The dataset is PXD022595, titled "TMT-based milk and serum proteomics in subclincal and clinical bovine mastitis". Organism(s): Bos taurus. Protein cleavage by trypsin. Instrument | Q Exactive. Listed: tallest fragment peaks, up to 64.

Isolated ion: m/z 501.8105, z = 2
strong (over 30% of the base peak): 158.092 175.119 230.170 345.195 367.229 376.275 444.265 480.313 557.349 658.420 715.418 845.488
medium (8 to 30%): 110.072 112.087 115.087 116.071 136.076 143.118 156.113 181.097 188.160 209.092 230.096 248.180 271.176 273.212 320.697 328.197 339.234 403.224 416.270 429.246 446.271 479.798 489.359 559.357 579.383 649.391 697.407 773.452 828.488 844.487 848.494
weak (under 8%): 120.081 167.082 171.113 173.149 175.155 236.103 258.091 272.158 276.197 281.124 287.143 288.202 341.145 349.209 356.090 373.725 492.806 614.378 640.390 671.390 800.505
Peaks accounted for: 175.119: y1; 288.202: y2; 446.271: y4; 559.357: y5; 658.420: y6; 345.195: b1; 444.265: b2; 557.349: b3; 715.418: b5; 158.092: y1-NH3; 271.176: y2-NH3; 328.197: y3-NH3; 429.246: y4-NH3; 640.390: b4-H2O; 697.407: b5-H2O; 416.270: a2; 492.806: precursor-H2O++; 143.118: internal GL-CO; 171.113: internal GL; 272.158: internal LTG; 112.087: immonium R-NH3; 230.170: intact tag
Possible identities:
- [TMT6plex]-DVLTGLR | high
Modifications: a TMT 6/10/11-plex tag on the N-terminus
Chemical formula: C41[13C]4H80N11[15N]O13
Calculated mass: 1001.6072 Da
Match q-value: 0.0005